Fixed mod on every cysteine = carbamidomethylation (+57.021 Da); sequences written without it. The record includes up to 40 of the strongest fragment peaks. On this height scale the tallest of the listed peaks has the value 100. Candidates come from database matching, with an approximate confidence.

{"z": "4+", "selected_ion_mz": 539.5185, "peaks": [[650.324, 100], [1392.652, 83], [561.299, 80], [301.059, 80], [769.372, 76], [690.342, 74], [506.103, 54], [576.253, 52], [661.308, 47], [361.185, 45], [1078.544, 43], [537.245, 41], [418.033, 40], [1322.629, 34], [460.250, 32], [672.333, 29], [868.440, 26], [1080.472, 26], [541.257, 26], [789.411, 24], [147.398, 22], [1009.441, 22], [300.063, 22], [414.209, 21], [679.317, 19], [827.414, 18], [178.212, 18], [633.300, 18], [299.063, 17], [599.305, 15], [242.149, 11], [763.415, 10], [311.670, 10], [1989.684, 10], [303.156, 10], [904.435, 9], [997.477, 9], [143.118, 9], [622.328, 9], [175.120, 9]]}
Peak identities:
679.317,y5
1009.441,y8
1080.472,y9
576.253,y10 2+
661.308,y12 2+
1392.652,y13
537.245,b5
650.324,b6
763.415,b7
633.300,b6-NH3
622.328,b13-NH3 2+
242.149,int(LAG)
Top candidate: AEHAQLLAGLAANTDHEHEK - 90%
Calculated monoisotopic mass: 2154.0454 Da
Mass error: -0.2 ppm
Intensity explained: 34%
Cleavages seen: 8 of 19
Protein: Kinesin light chain (LOC113503845, A0A7E5WLX2)
Protein positions: 43-62
Observed mass: 2154.045 Da
Order not shown by the fragments: A1-Q5, G9-L10, N13-D15, H16-K20

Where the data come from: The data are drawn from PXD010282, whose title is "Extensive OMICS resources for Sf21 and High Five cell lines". The study covers Spodoptera frugiperda and Trichoplusia ni. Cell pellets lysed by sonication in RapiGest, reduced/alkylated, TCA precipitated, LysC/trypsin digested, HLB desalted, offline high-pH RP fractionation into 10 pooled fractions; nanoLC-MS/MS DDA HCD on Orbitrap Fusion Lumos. Conditions of this sample: strain: High Five; material: cells; extract: tryptic peptides, high pH reversed-phase prefractionated; method: MaxQuant Andromeda peak list, HCD FTMS. Proteins were cut into peptides with trypsin. Fragment peaks have been charge-reduced to 1+ wherever their charge could be determined.